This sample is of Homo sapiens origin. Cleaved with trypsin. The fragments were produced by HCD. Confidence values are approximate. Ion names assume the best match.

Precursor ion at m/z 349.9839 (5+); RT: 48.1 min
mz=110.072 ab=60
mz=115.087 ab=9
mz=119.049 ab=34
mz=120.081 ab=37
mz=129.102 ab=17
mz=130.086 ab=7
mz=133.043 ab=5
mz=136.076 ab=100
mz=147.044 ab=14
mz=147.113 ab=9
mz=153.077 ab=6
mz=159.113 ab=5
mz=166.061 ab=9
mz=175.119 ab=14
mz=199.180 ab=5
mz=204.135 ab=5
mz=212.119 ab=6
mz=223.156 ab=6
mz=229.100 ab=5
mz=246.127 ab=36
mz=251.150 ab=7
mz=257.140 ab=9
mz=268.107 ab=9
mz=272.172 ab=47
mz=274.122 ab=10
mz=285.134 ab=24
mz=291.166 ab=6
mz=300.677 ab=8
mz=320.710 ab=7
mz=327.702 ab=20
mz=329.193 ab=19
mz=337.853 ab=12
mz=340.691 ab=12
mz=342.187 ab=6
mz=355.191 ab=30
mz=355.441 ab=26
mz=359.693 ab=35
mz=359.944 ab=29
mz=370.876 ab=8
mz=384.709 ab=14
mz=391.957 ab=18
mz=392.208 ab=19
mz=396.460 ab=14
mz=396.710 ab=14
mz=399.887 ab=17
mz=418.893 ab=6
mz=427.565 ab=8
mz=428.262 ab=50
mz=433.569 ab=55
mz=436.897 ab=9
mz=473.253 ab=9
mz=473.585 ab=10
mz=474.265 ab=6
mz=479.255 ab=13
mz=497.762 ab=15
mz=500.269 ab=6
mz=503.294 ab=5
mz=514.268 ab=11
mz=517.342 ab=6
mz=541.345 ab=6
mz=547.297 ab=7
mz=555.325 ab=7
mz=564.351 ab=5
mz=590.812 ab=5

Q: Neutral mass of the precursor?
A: In daltons, 1744.883, from (m/z − 1.00728) × 5.

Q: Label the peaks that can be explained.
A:
136.076,immonium Y
110.072,immonium H
433.569,y12+++
272.172,y2+
120.081,immonium F
399.887,y11+++
497.762,y9-NH3++
384.709,y7++
175.119,y1+
479.255,y13+++
337.853,y9+++
370.876,y10+++
547.297,y10-NH3++
590.812,y11-NH3++

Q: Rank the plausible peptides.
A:
- YFHTSVSRPGRGEPR - very strong

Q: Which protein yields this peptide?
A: HLA class I histocompatibility antigen, alpha chain E (HLA-E, P13747), residues 28 to 42.